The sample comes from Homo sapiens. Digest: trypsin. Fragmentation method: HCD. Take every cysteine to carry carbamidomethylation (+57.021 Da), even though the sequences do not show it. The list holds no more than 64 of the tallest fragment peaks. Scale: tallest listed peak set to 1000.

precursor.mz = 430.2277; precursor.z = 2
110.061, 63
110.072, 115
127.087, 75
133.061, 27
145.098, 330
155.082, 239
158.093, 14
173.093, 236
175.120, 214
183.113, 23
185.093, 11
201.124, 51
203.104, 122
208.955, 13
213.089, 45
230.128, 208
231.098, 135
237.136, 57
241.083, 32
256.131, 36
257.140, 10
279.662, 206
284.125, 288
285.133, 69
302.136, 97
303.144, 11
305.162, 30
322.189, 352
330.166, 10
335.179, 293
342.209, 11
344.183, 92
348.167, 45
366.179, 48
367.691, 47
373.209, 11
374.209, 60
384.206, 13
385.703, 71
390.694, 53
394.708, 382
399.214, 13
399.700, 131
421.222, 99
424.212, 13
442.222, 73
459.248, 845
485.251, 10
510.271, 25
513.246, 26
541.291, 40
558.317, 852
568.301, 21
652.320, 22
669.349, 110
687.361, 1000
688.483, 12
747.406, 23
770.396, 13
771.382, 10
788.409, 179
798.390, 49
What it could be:
  ATEVHFR (0.99)
Mods: none
Formula: C38H58N12O11
Theoretical neutral mass: 858.4348 Da
Error: +7.0 ppm
Cleavages seen: 6 of 6
Protein's organism: Homo sapiens
Observed mass: 858.441 Da
Peaks accounted for: 110.07 immonium H | 145.10 a_2 | 155.08 b_2-H2O | 158.09 y_1-NH3 | 173.09 b_2 | 175.12 y_1 | 203.10 internal-TE-CO | 213.09 internal-TE-H2O | 231.10 internal-TE | 237.14 internal-VH | 279.66 y_4++ | 284.13 b_3-H2O | 302.14 b_3 | 305.16 y_2-NH3 | 322.19 y_2 | 330.17 internal-TEV | 335.18 y_5-H2O++ | 344.18 y_5++ | 348.17 internal-EVH-H2O | 366.18 internal-EVH | 384.21 internal-VHF | 385.70 y_6-H2O++ | 394.71 y_6++ | 421.22 p-H2O++ | 442.22 y_3-NH3 | 459.25 y_3 | 513.25 internal-EVHF | 541.29 y_4-NH3 | 558.32 y_4 | 669.35 y_5-H2O | 687.36 y_5 | 770.40 y_6-H2O | 771.38 y_6-NH3 | 788.41 y_6